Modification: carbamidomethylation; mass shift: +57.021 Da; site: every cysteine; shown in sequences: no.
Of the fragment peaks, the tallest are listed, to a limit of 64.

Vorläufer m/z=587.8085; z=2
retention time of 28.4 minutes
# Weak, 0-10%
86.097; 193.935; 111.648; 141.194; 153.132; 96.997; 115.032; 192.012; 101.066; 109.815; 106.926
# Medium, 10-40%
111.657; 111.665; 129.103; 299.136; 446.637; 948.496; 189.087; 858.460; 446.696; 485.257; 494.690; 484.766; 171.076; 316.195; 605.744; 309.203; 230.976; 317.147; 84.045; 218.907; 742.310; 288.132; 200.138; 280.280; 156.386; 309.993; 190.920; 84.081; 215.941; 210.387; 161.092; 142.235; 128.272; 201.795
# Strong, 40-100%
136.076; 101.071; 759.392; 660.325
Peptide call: STQVVSDAAYK[Label:13C(6)] [0.99]
Formula: C44[13C]6H81N13O19
Monoisotopic mass: 1173.5973 Da
Precursor error: +4.4 ppm
Organism: Mus musculus
Neutral mass: 1173.602 Da
Fragment ions:
84.045  immonium Q-NH3
101.071  immonium Q
136.076  immonium Y
153.132  y1
161.092  a2
171.076  b2-H2O
189.087  b2
299.136  b3-H2O
316.195  y2
317.147  b3
484.766  y9-H2O++
485.257  y9-NH3++
660.325  y6
759.392  y7
858.460  y8

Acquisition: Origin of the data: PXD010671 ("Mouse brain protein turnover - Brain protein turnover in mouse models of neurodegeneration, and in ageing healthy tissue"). Organism(s): Mus musculus. Experimental condition: medium: heavy lysine (13C6-lysine) diet. The proteins had been digested by trypsin. Recorded with HCD fragmentation (instrument: Q Exactive).